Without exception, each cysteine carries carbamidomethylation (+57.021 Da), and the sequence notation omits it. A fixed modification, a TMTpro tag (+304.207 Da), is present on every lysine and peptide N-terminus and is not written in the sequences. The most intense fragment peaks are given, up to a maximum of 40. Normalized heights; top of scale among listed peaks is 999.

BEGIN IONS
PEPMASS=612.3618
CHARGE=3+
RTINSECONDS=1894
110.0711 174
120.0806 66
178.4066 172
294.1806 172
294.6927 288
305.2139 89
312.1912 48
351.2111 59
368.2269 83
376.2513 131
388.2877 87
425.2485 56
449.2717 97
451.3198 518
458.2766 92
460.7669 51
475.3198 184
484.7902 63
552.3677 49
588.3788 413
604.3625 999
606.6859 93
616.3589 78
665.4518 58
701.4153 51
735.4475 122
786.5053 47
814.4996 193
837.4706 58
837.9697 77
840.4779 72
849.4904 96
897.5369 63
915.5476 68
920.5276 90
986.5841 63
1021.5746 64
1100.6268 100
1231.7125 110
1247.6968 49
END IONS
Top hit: AVEPLTANFHK [99%]
Molecular formula: C72[13C]14H137N17[15N]4O22; Theoretical neutral mass: 1834.0598 Da; Error: +2.0 ppm; Share of listed intensity explained: 84%; Backbone bonds with an ion: 10 of 10; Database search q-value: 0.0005; Protein match: Gamma-glutamyl hydrolase (GGH, Q92820); Protein positions: 186-196; Precursor neutral mass: 1834.064 Da; Cleavage: one end was not made by the enzyme
Matched peaks: 604.3625 b3, 451.3198 y1, 588.3788 y2, 294.6927 y2^2, 814.4996 b5, 475.3198 b2, 110.0711 imm H, 294.1806 internal-PLT-H2O, 376.2513 b1, 735.4475 y3, 1231.7125 y8, 1100.6268 b8, 849.4904 y4, 606.6859 prec-NH3^3, 920.5276 y5, 305.2139 intact tag, 368.2269 y3^2, 616.3589 y8^2, 915.5476 b6, 120.0806 imm F, 1021.5746 y6, 986.5841 b7, 897.5369 b6-H2O, 425.2485 y4^2, 701.4153 b4, 460.7669 y5^2, 1247.6968 b9, 312.1912 internal-PLT, 786.5053 a5

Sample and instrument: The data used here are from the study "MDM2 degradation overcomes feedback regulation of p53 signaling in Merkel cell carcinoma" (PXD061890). This one is from Homo sapiens. For digestion, trypsin was used. The mass spectrometer used was Orbitrap Fusion Lumos, with HCD as the fragmentation method.